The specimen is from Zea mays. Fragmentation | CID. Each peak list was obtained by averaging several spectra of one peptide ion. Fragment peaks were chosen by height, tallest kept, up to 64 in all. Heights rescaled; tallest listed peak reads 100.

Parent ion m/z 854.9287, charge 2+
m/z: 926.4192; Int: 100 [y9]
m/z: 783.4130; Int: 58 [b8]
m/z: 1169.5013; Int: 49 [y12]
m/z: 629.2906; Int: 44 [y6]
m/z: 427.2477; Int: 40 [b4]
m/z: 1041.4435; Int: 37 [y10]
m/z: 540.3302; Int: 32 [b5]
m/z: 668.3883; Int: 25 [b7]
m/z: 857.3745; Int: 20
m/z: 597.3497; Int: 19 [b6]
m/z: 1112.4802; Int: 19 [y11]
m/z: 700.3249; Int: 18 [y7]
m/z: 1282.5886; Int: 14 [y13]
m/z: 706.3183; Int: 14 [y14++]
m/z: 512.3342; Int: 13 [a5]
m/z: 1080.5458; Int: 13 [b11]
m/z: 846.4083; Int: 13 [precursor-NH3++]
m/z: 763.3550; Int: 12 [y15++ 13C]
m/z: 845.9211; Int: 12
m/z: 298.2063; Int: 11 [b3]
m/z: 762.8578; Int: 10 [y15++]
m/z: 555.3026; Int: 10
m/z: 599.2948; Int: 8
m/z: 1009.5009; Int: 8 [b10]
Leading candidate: ALLELGADPEAPDGQGR, probability 0.99
Modified residues: none | Molecular formula: C72H117N21O27 | Bond coverage: 9 of 16 | Stretches of unproven order: A1-L2, P9-E10, P12-R17